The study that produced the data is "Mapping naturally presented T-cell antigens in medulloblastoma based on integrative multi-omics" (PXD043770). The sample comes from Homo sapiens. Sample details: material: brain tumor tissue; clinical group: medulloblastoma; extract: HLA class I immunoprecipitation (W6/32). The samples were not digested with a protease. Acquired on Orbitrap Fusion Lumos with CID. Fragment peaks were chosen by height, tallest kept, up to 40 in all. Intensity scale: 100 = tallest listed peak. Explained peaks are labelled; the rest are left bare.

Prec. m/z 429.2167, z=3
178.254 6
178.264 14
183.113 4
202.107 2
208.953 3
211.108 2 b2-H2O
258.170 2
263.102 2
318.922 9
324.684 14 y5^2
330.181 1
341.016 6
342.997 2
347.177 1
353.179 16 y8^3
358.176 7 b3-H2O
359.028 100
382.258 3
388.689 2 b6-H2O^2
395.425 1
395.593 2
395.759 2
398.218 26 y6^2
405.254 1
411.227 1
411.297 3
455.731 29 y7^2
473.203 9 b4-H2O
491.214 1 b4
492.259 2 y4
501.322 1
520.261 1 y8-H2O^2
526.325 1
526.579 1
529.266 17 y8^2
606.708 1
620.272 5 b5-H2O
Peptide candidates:
- EVFDFRGM[+15.9949]RL: 99%
PTMs: oxidation on M8
Calculated monoisotopic mass: 1284.6285 Da
Error: -0.2 ppm
Backbone bonds with an ion: 5 of 9
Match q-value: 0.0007
Protein match: Nck-associated protein 1 (NCKAP1, Q9Y2A7)
Protein positions: 479-488
Species: Homo sapiens
Precursor neutral mass: 1284.628 Da
Residues the ladder does not order: E1-V2, G7-L10